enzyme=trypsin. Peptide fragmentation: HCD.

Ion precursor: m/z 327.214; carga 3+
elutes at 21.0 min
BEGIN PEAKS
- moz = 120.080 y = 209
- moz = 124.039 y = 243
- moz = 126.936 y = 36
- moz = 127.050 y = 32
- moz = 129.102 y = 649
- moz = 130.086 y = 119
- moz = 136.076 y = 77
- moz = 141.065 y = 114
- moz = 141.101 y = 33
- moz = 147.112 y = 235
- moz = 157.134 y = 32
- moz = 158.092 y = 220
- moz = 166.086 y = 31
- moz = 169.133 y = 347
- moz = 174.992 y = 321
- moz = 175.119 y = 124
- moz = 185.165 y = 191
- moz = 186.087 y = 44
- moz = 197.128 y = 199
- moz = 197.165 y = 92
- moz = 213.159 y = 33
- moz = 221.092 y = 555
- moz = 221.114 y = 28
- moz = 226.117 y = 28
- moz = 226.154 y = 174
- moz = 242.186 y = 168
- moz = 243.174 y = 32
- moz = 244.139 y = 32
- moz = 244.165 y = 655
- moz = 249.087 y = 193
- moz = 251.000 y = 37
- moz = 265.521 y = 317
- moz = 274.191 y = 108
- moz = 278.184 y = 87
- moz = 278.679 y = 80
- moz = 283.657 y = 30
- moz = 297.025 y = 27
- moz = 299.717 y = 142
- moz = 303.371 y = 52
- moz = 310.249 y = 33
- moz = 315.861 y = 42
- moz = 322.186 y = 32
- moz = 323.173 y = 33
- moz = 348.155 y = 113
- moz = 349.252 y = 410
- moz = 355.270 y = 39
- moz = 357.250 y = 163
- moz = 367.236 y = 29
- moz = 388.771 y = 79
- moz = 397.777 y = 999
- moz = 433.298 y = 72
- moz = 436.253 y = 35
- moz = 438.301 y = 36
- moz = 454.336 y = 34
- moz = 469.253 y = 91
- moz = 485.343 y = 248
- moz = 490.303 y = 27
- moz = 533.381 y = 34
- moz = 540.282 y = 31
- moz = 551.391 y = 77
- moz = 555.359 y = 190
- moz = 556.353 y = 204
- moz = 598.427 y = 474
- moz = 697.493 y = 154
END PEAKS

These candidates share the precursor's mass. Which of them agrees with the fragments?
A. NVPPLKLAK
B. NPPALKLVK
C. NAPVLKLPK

Answer: C
Matched b and y ion counts: 2 for A, 2 for B and 12 for C.

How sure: very high
Fragment ions: [(147.112, "y1"), (244.165, "y2"), (357.250, "y3"), (485.343, "y4"), (243.174, "y4^2+"), (598.427, "y5"), (299.717, "y5^2+"), (697.493, "y6"), (349.252, "y6^2+"), (397.777, "y7^2+"), (265.521, "y7^3+"), (433.298, "y8^2+"), (186.087, "b2"), (129.102, "y1-H2O"), (130.086, "y1-NH3"), (226.154, "y2-H2O"), (158.092, "a2"), (169.133, "int PV-CO"), (185.165, "int VL-CO"), (197.128, "int PV"), (213.159, "int VL"), (242.186, "int LK"), (355.270, "int LKL"), (454.336, "int VLKL"), (551.391, "int PVLKL")]